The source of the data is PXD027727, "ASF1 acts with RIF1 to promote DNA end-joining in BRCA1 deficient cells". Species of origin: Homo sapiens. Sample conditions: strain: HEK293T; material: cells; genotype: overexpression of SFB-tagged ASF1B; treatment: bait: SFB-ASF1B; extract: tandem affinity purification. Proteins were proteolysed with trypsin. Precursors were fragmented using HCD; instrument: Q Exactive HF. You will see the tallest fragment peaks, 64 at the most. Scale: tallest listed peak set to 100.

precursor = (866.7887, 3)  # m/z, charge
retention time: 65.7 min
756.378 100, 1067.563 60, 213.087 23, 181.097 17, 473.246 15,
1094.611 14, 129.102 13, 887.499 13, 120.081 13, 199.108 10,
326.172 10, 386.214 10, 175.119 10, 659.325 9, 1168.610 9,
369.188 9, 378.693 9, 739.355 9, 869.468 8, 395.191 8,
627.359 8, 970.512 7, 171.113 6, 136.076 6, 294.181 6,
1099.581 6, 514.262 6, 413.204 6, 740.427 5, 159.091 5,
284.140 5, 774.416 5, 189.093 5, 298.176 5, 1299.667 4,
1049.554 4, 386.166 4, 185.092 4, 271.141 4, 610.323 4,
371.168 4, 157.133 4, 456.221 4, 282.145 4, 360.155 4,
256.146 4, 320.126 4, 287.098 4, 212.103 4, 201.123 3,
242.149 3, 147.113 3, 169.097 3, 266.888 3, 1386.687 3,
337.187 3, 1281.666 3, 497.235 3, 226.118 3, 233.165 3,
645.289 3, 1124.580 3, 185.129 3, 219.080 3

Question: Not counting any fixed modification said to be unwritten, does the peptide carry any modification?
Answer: Negative.

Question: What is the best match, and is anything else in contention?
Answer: IKDNGVLFPDISMTPTIPWSPNR
Estimated confidence: 99%

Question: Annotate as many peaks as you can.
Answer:
* 120.08 = imm(F)
* 159.09 = imm(W)
* 171.11 = int TP-CO
* 175.12 = y1
* 181.10 = int TP-H2O
* 185.09 = int SP
* 199.11 = int TP
* 201.12 = int IS
* 212.10 = int PN
* 213.09 = int PD
* 219.08 = int SM
* 256.15 = int PW-CO
* 271.14 = int NGV
* 284.14 = int PW
* 287.10 = int DNG
* 320.13 = int SMT
* 326.17 = int PDI
* 360.16 = int FPD
* 369.19 = y3-NH3
* 371.17 = int PWS
* 378.69 = y6²⁺
* 386.17 = int DNGV
* 386.21 = y3
* 413.20 = int PDIS
* 456.22 = y4-NH3
* 473.25 = y4
* 610.32 = b6-NH3
* 645.29 = int PDISMT
* 659.33 = y5
* 739.36 = y6-NH3
* 740.43 = b7
* 756.38 = y6
* 869.47 = y7
* 887.50 = b8
* 970.51 = y8
* 1049.55 = y9-H2O
* 1067.56 = y9
* 1099.58 = b10
* 1168.61 = y10
* 1299.67 = precursor²⁺
* 1386.69 = y12

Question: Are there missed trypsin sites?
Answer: Count: 1. Location: after K2.

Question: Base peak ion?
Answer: m/z 756.378, ion y6, the last 6 residues (PWSPNR), charge 1+.

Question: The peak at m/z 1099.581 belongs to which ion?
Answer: Ion b10 is the peak at m/z 1099.581: the first 10 residues (IKDNGVLFPD), charge 1+.